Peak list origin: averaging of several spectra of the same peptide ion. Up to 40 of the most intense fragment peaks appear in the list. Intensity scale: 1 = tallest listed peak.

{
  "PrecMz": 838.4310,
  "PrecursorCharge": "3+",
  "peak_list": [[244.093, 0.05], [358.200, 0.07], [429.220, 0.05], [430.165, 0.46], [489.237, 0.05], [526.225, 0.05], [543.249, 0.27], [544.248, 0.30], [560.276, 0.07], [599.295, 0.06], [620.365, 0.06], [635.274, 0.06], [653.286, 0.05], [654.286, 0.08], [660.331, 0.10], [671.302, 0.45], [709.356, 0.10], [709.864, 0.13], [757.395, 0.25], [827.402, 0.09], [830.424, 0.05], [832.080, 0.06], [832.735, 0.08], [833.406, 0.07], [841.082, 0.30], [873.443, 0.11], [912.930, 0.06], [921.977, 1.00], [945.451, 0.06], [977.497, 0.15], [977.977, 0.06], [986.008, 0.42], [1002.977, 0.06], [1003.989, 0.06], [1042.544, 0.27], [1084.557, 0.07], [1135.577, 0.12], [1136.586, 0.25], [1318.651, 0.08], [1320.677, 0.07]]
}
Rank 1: DQWLQPSQLVPHPEQLAEIER (90%)
Modified residues: none
Monoisotopic mass: 2512.2710 Da
Intensity explained: 69%
Residues the ladder does not order: D1-Q2, S7-L9, P11-H12, P13-R21
Labelled peaks: 921.977: y16^2 | 430.165: b3 | 671.302: b5 | 986.008: y17^2 | 1042.544: y18^2 | 543.249: b4 | 757.395: y13-NH3^2 | 977.497: y17-NH3^2 | 709.864: y12^2 isotope | 1135.577: y19^2 | 873.443: y15^2 | 709.356: y12^2 | 654.286: b5-NH3 | 1318.651: y11 | 832.735: precursor-NH3^3 | 1084.557: y9 | 599.295: y5-H2O | 653.286: b5-H2O | 244.093: b2 | 526.225: b4-NH3

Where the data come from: Species of origin: Zea mays. Fragmentation was carried out by CID.